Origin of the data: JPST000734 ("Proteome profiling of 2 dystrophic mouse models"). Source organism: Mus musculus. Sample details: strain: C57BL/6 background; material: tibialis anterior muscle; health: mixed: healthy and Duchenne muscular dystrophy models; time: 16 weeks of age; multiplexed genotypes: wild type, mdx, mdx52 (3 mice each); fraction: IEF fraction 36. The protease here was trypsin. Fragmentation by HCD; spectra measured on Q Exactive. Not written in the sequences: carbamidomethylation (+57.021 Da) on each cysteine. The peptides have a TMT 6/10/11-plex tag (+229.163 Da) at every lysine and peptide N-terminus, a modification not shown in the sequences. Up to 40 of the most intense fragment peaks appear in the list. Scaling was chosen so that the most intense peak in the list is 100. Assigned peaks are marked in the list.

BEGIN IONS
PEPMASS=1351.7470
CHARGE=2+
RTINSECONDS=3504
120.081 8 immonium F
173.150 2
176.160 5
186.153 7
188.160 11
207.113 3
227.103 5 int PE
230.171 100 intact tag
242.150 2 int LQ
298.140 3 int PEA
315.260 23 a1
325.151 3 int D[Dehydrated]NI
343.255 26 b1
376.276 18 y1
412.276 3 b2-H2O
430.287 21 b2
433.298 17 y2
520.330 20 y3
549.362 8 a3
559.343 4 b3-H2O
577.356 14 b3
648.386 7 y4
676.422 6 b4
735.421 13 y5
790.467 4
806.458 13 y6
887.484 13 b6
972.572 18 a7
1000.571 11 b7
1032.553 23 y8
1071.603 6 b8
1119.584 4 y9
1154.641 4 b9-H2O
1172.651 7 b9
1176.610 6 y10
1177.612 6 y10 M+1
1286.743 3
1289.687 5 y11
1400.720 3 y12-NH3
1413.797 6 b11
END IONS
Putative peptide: ISFVD[Dehydrated]NIATLQLGSPEASQSGK, probable, 85%
Modified residues: dehydration on D5 | Calculated monoisotopic mass: 2701.4692 Da | Precursor mass error: +3.8 ppm | Share of listed intensity explained: 92% | Cleavages seen: 18 of 21 | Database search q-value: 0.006 | Source protein: Titin (Ttn, A2ASS6) | Species: Mus musculus | Measured neutral mass: 2701.479 Da | Order not shown by the fragments: D5-N6, L10-Q11, P15-E16